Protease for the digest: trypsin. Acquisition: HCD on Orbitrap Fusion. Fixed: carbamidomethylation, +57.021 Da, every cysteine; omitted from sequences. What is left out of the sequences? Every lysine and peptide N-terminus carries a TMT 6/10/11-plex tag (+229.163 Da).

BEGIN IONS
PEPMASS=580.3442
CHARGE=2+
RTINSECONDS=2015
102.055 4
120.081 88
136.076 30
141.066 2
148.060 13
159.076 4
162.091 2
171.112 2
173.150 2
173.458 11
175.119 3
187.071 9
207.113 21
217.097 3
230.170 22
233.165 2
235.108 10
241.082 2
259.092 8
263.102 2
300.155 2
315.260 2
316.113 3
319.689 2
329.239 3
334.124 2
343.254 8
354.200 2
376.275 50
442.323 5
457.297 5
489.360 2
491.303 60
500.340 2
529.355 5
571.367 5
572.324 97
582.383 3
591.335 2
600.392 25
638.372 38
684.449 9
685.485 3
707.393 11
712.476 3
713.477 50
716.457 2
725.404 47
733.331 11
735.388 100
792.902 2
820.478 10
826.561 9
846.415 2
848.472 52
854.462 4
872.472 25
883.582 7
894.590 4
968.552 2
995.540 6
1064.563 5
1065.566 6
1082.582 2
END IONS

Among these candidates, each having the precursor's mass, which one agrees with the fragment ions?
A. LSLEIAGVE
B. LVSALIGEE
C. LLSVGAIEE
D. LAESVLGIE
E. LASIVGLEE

The answer is B. The counts of b and y ions that match are 2 for A, 9 for B, 3 for C, 2 for D and 4 for E.

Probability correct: 0.99
What each peak is:
* 102.06 = Imm-E
* 148.06 = y1
* 230.17 = cleaved tag
* 259.09 = y2-H2O
* 315.26 = a1
* 316.11 = y3-H2O
* 334.12 = y3
* 343.25 = b1
* 442.32 = b2
* 529.36 = b3
* 582.38 = b4-H2O
* 600.39 = b4
* 685.49 = a5
* 713.48 = b5
* 826.56 = b6
* 883.58 = b7